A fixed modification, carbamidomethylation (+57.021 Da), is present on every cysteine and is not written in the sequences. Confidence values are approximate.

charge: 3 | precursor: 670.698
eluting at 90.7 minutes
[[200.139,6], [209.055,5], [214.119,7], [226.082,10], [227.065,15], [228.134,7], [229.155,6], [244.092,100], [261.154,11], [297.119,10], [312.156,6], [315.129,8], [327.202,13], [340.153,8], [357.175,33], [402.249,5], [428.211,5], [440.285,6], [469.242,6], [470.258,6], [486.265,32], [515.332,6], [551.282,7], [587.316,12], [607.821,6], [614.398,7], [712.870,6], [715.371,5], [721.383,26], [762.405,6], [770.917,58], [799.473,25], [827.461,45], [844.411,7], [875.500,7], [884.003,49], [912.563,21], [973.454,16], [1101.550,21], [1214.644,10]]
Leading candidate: DQLIVNLLKEEQTPQNK 99%
Elemental formula: C87H148N24O30
Calculated mass: 2009.0793 Da
Share of listed intensity explained: 83%
Neutral mass: 2009.072 Da
Stretches of unproven order: D1-Q2, N6-L7, P14-Q15, N16-K17
Fragment annotation:
200.139 → int. NL-CO
214.119 → int. VN
226.082 → b2-H2O
227.065 → b2-NH3
228.134 → int. NL
244.092 → b2
261.154 → y2
327.202 → int. IVN
340.153 → b3-NH3
357.175 → b3
440.285 → int. LIVN
469.242 → y4-NH3
470.258 → b4
486.265 → y4
551.282 → y9^2+
587.316 → y5
607.821 → y10^2+
712.870 → y12-NH3^2+
715.371 → y6
721.383 → y12^2+
762.405 → y13-NH3^2+
770.917 → y13^2+
827.461 → y14^2+
844.411 → y7
884.003 → y15^2+
973.454 → y8
1101.550 → y9
1214.644 → y10
Likely interfering peptide: EANLLNAVIVQR/2 at m/z 670.39, with b3 315.129, b4 428.211, y4 515.332, y5 614.398, y7 799.473, y8 912.563

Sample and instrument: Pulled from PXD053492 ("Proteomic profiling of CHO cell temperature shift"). Taxon: Cricetulus griseus. Cells were lysed in RIPA buffer with sonication, then digested with trypsin by semi-automated SP3. Peptides were separated by nano C18 reversed-phase LC with a 150 min gradient and analysed by Orbitrap DDA (top 20 HCD) in positive mode. Conditions of this sample: strain: CHO-K1 (monoclonal antibody producing); material: cells; medium: SFM-II; treatment: temperature shift to 31 °C. Proteins were subjected to digestion with trypsin. Instrument: Orbitrap Eclipse (fragmentation by HCD).